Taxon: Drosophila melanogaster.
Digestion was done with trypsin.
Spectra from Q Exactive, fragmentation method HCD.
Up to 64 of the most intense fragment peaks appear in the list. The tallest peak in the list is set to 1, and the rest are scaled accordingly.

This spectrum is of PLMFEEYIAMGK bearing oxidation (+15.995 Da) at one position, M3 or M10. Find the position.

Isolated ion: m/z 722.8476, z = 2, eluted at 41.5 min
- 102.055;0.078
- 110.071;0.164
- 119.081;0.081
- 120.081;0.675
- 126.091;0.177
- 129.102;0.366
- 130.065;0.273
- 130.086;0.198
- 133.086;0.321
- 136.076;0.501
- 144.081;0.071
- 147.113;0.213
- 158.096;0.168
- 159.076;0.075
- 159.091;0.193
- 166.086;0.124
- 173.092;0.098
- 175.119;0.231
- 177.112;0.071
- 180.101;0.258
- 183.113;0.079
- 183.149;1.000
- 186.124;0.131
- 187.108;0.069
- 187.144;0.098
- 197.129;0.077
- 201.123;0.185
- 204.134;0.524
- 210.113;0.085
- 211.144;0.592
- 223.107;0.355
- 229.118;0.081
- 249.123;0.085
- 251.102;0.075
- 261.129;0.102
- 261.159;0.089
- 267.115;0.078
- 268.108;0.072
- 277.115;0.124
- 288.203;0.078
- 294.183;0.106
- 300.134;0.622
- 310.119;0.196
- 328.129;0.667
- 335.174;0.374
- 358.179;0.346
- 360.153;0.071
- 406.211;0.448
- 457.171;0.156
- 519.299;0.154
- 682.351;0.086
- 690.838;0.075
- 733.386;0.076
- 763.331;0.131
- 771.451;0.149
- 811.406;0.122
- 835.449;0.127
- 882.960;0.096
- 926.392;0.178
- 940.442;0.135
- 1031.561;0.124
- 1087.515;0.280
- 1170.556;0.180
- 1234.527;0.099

Site = M3; peptide = PLM[Oxidation]FEEYIAMGK. M3 accounts for y3 at 335.174, b3 at 358.179 and y4 at 406.211, which M10 cannot do.

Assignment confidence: 0.99
Identified fragments:
147.113	y1
204.134	y2
335.174	y3
406.211	y4
519.299	y5
682.351	y6
811.406	y7
940.442	y8
1087.515	y9
211.144	b2
358.179	b3
763.331	b6
926.392	b7
129.102	y1-H2O
130.086	y1-NH3
186.124	y2-H2O
187.108	y2-NH3
294.183	b3-CH4SO
183.149	a2
249.123	internal FE-CO
277.115	internal FE
102.055	imm E
120.081	imm F
136.076	imm Y